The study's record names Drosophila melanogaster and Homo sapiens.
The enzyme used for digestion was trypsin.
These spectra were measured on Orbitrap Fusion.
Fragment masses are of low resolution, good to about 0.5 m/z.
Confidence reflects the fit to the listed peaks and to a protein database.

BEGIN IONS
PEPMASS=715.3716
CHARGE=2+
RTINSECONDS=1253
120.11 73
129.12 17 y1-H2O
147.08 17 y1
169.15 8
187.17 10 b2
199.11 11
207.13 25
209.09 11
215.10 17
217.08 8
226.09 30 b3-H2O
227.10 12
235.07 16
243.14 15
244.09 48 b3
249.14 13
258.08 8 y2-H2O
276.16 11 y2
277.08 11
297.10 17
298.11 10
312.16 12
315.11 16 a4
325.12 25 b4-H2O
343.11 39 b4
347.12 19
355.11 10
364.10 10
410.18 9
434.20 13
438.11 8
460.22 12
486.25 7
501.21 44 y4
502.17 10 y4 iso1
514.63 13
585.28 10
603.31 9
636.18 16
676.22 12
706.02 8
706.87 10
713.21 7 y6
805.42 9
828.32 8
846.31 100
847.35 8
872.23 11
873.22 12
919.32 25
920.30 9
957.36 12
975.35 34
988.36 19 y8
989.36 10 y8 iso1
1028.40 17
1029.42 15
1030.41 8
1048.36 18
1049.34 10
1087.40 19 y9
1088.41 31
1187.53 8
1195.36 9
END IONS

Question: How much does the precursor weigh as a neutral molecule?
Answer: Neutral mass = 2 × (m/z − 1.00728) = 1428.729 Da.

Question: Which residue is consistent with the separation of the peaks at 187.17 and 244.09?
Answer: Subtraction gives 56.92, which matches the residue mass of glycine (G) (57.02).

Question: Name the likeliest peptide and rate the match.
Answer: VSGVVDC(cam)VLPQEK - confident, 99%

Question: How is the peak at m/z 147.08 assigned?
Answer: At m/z 147.08 the ion is y1, which denotes the last residue (K), charge 1+.